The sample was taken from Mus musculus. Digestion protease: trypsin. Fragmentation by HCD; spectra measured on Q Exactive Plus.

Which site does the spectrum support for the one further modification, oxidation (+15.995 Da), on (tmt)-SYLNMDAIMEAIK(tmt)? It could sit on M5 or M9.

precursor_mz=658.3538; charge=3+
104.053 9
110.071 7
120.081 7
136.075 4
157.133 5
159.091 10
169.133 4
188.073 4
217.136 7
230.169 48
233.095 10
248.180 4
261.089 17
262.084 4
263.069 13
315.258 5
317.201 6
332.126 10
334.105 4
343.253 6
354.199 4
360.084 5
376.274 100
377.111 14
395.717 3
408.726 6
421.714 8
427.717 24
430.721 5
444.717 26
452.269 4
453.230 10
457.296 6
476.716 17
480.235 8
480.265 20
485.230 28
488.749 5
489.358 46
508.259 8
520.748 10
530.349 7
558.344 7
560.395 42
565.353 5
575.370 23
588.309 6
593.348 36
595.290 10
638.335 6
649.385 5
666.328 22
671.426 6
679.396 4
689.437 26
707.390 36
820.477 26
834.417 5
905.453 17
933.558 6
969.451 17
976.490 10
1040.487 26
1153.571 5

It is on M5, making the peptide (tmt)-SYLNM(ox)DAIMEAIK(tmt). Agreement with y5 at 820.477, b6 at 969.451 and b7 at 1040.487 is found for M5 but not for M9.

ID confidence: 99%
Peak labels: 376.274 -> y1 | 489.358 -> y2 | 560.395 -> y3 | 689.437 -> y4 | 820.477 -> y5 | 933.558 -> y6 | 317.201 -> b1 | 480.265 -> b2 | 593.348 -> b3 | 707.390 -> b4 | 969.451 -> b6 | 1040.487 -> b7 | 1153.571 -> b8 | 671.426 -> y4-H2O | 905.453 -> b6-CH4SO | 976.490 -> b7-CH4SO | 452.269 -> a2 | 565.353 -> a3 | 679.396 -> a4 | 233.095 -> ME-CO internal | 261.089 -> ME internal | 262.084 -> NM(ox) internal | 263.069 -> M(ox)D internal | 332.126 -> MEA internal | 334.105 -> M(ox)DA internal | 377.111 -> NM(ox)D internal | 104.053 -> imm(M) | 136.075 -> imm(Y) | 230.169 -> cleaved tag